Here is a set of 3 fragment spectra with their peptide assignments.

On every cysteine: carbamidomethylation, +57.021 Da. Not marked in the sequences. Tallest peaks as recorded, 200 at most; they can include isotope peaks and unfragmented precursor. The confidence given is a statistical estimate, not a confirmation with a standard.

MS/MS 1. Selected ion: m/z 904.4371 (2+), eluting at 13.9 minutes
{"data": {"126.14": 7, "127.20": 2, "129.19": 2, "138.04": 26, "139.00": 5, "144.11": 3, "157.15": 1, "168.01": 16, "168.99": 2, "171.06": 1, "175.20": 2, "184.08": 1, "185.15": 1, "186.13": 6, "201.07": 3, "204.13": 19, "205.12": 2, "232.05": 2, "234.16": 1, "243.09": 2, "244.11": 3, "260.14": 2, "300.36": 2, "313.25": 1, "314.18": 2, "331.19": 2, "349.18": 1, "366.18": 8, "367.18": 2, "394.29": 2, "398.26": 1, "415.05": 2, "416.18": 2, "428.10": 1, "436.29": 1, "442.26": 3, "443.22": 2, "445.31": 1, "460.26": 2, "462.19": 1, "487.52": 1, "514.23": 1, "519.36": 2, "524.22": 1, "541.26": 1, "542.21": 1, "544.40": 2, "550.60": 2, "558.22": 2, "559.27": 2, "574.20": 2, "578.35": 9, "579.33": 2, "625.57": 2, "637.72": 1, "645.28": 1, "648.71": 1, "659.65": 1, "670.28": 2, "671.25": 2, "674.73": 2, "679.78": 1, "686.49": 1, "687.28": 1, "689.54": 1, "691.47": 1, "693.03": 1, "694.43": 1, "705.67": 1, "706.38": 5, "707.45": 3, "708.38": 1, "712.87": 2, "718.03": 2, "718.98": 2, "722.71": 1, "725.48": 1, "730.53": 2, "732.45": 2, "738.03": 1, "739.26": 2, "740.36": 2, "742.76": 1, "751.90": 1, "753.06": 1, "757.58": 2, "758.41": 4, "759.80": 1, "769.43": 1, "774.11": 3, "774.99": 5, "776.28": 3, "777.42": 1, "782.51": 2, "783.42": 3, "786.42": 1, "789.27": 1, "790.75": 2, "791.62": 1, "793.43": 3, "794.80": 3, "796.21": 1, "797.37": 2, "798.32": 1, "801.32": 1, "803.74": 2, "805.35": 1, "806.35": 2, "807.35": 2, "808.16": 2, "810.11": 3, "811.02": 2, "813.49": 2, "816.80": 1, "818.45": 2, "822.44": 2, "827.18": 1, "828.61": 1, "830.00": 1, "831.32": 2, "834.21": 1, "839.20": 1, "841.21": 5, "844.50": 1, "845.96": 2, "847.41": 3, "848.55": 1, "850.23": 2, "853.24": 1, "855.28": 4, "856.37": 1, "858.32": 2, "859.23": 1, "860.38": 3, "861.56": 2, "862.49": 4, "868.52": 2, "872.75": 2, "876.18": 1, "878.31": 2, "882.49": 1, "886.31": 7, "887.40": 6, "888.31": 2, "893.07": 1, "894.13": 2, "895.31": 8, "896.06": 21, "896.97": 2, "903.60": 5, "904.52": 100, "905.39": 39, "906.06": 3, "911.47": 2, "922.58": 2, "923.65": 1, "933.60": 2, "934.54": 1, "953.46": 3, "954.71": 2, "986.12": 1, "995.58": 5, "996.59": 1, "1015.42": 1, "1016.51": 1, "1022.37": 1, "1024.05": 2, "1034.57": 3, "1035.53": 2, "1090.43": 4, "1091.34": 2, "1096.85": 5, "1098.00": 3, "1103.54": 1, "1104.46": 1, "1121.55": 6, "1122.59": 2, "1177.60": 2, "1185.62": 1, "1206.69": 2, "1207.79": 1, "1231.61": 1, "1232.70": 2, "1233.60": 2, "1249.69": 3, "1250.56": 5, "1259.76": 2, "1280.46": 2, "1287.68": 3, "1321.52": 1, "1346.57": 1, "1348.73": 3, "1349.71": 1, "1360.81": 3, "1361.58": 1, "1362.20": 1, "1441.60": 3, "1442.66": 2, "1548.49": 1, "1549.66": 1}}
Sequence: QMAEVQSTAGVKPSCSK, probability 99%
Error: -0.4 ppm | Cleavages seen: 13 of 16 | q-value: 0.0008 | Species: Homo sapiens | Precursor neutral mass: 1806.860 Da
Peak assignments: 232.05 (a2), 234.16 (y2), 243.09 (b2-NH3), 260.14 (b2), 313.25 (b3-H2O), 314.18 (b3-NH3), 331.19 (b3), 394.29 (y3), 442.26 (b4-H2O), 460.26 (b4), 541.26 (b5-H2O), 578.35 (y5), 579.33 (y5+i), 670.28 (b6-NH3), 706.38 (y6), 707.45 (y6+i), 774.99 (y15^2), 805.35 (y7), 844.50 (y8-H2O), 862.49 (y8), 895.31 (precursor-H2O^2), 933.60 (y9), 934.54 (y9+i), 1034.57 (y10), 1035.53 (y10+i), 1103.54 (y11-H2O), 1121.55 (y11), 1122.59 (y11+i), 1231.61 (y12-H2O), 1249.69 (y12), 1348.73 (y13), 1349.71 (y13+i)

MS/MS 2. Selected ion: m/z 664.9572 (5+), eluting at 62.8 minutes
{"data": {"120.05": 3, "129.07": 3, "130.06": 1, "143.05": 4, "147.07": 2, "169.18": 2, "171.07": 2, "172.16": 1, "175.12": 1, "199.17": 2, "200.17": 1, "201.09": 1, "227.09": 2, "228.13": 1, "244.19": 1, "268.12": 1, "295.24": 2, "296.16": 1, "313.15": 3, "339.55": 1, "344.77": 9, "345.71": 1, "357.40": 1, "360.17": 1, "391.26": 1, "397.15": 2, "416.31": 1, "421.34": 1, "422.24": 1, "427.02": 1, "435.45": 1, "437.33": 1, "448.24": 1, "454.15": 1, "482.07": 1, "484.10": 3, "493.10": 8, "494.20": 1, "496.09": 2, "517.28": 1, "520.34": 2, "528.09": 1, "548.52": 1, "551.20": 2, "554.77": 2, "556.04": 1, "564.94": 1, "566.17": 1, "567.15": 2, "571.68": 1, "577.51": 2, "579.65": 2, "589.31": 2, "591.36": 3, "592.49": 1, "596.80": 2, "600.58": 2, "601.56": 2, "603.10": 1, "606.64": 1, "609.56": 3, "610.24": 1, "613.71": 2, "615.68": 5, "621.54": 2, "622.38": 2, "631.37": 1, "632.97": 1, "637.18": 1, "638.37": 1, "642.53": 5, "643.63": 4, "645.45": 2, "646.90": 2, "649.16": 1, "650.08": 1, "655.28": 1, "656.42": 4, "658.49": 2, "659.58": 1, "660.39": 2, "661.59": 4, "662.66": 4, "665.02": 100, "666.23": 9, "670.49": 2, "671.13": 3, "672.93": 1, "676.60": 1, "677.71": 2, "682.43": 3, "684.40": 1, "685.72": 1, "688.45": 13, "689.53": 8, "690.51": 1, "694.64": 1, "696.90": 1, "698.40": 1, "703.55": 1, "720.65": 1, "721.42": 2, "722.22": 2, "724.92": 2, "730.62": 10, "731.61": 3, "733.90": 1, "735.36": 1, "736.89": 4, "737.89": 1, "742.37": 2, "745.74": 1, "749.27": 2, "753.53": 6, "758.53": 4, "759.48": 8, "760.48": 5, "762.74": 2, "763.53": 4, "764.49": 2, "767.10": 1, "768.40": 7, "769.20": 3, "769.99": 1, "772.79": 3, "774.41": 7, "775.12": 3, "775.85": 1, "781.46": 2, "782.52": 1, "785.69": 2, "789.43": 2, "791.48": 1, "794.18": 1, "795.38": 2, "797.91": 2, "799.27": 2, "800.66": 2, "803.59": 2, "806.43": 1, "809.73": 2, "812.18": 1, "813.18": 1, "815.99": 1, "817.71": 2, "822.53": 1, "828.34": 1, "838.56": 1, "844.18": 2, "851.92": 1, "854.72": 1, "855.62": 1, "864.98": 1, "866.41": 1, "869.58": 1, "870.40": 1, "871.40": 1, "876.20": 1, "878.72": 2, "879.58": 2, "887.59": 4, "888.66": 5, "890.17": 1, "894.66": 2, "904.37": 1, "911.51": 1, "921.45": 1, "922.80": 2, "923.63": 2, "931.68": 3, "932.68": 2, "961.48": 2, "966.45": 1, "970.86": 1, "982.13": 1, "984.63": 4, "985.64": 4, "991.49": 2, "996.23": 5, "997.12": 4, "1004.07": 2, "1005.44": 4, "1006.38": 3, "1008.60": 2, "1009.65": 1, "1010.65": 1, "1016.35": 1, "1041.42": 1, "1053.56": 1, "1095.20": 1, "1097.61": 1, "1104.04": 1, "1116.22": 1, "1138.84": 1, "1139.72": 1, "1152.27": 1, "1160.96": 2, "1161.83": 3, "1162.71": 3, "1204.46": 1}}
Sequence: ECSKLPLRITYYHLSFPTNIQAPAVVFR, probability 90%
Error: -1.3 ppm | Cleavages seen: 10 of 27 | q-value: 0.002 | Species: Homo sapiens | Precursor neutral mass: 3319.750 Da
Peak assignments: 120.05 (imm. F), 175.12 (y1), 344.77 (y6^2), 421.34 (y3), 493.10 (b8^2), 520.34 (y4), 591.36 (y5), 592.49 (y5+i), 661.59 (precursor-H2O^5), 688.45 (y6), 730.62 (y13^2 or b18-H2O^3), 759.48 (y7), 760.48 (y7+i), 828.34 (b7), 887.59 (y8), 931.68 (b15^2), 984.63 (b8), 996.23 (b16-H2O^2)

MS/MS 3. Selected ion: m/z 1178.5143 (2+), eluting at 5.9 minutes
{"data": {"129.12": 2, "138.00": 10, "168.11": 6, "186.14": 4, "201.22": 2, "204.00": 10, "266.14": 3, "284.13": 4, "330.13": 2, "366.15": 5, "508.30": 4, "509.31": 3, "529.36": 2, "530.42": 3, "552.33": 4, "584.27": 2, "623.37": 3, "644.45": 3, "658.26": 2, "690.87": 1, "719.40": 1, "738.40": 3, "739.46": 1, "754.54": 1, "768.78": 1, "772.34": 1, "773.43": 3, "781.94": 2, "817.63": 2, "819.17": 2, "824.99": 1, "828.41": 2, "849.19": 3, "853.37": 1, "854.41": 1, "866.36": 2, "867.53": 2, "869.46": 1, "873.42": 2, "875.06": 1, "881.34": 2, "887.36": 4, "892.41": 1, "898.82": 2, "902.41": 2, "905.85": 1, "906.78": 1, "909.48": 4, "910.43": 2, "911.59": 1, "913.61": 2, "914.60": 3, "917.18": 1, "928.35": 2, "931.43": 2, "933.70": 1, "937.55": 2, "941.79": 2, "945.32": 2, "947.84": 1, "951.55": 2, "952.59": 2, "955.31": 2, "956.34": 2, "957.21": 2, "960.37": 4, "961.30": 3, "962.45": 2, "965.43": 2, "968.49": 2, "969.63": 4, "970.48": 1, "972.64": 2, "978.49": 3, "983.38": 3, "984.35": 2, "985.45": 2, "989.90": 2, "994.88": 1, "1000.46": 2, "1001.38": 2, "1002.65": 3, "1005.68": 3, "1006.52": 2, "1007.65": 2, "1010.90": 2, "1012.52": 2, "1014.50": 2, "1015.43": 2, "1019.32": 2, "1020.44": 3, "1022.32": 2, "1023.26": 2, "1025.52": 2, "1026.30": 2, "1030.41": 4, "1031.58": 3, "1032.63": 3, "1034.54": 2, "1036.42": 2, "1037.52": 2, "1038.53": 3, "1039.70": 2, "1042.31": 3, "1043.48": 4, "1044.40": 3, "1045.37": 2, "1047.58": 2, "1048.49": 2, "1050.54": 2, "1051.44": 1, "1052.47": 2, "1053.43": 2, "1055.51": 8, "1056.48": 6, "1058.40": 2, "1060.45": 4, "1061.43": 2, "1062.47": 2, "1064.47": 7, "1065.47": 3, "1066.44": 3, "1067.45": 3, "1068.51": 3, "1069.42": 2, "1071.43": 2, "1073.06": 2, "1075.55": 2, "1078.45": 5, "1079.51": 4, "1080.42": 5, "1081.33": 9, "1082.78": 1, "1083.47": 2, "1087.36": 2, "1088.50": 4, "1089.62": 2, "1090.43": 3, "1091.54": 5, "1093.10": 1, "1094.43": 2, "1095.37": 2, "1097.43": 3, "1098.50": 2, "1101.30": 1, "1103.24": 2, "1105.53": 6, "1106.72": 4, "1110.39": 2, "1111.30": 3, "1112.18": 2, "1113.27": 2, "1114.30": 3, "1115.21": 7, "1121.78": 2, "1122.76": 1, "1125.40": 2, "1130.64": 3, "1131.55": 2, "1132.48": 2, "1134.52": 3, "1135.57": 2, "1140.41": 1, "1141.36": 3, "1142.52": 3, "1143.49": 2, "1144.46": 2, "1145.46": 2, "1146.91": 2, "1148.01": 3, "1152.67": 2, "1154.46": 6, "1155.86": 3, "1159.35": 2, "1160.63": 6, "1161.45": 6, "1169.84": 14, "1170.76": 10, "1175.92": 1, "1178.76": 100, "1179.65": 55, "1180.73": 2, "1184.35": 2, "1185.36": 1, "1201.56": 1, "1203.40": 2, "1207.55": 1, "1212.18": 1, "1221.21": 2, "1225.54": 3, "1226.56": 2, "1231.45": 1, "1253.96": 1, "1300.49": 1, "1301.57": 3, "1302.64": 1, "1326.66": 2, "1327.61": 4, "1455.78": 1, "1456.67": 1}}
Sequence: AEAEENEKETAVSTEDDSHHK, probability 99%
Error: +1.8 ppm | Cleavages seen: 13 of 20 | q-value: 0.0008 | Species: Homo sapiens | Precursor neutral mass: 2355.014 Da
Peak assignments: 201.22 (b2), 284.13 (y2), 508.30 (y4), 623.37 (y5), 738.40 (y6), 739.46 (y6+i), 773.43 (b7), 873.42 (a8), 968.49 (y8), 1012.52 (b9-H2O), 1030.41 (b9), 1031.58 (b9+i), 1055.51 (y9), 1056.48 (y9+i), 1078.45 (y19^2), 1105.53 (b20^2), 1154.46 (y10), 1169.84 (precursor-H2O^2), 1225.54 (y11), 1226.56 (y11+i), 1301.57 (b12), 1302.64 (b12+i), 1326.66 (y12), 1455.78 (y13), 1456.67 (y13+i)

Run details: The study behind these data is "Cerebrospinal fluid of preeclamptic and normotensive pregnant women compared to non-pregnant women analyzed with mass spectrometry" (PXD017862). Species of origin: Homo sapiens. Experimental condition: material: cerebrospinal fluid; clinical group: non-pregnant. Digestion enzyme: trypsin. Fragmentation was carried out by HCD, with Orbitrap Fusion Lumos as the instrument. Expect fragment mass errors of up to 0.5 m/z.